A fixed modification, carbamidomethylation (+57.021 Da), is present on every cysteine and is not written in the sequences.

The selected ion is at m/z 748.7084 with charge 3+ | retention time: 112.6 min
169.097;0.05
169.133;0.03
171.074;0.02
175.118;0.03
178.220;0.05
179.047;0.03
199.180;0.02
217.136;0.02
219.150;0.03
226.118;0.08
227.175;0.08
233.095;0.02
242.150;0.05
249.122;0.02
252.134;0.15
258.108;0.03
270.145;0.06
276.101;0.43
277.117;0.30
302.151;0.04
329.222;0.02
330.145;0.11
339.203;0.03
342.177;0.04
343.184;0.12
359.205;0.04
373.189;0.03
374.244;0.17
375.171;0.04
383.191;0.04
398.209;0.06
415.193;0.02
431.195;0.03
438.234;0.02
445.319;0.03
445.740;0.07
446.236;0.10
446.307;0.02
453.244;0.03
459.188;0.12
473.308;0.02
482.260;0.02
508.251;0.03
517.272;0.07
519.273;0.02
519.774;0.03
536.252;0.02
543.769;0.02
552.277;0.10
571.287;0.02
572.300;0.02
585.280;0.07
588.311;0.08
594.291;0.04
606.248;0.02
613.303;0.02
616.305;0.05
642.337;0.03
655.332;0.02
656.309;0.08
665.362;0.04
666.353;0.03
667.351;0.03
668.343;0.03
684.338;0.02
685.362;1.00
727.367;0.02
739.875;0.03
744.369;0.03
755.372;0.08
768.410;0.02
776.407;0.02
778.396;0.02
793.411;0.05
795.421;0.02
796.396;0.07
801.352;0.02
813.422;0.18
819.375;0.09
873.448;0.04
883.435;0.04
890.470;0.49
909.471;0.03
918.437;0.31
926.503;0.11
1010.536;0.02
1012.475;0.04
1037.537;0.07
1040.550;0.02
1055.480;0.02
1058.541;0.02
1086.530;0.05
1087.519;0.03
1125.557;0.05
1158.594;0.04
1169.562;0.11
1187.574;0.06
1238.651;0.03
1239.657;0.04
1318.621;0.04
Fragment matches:
175.118,y1
359.205,y3
446.236,y4
517.272,y5
588.311,y6
685.362,y7
343.184,y7++
813.422,y8
926.503,y9
1158.594,y11
482.260,b5
613.303,b6
684.338,b7
755.372,b8
918.437,b9
1086.530,b11
1187.574,b12
1318.621,b13
342.177,y3-NH3
571.287,y6-NH3
667.351,y7-H2O
668.343,y7-NH3
796.396,y8-NH3
398.209,y8-H2O++
909.471,y9-NH3
655.332,y13-NH3++
1169.562,b12-H2O
169.133,a2
169.097,internal PA
226.118,internal QP
233.095,internal TM
242.150,internal LQ
252.134,internal PAT-H2O
270.145,internal PAT
302.151,internal GIM
339.203,internal LQP
373.189,internal MLQ
383.191,internal PDGI
Top hit: VPDGIMAAYPATMLQPAASPSR 99%
Modifications: none; Elemental formula: C98H158N26O30S2; Calculated mass: 2243.1079 Da; Explained intensity: 49%; Bonds covered: 15 of 21; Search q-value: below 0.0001; Protein: Hormone-sensitive lipase (LIPE, Q05469); Taxon: Homo sapiens; Observed mass: 2243.103 Da

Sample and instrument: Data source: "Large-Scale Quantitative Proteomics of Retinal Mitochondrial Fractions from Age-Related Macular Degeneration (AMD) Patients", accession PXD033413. The sample was obtained from Homo sapiens. Conditions of this sample: material: retinal pigment epithelium, organelle-enriched fraction; clinical group: no AMD (Minnesota Grading System stage 1). Peptides were generated by digestion with trypsin. For these measurements the instrument was Orbitrap Fusion Lumos.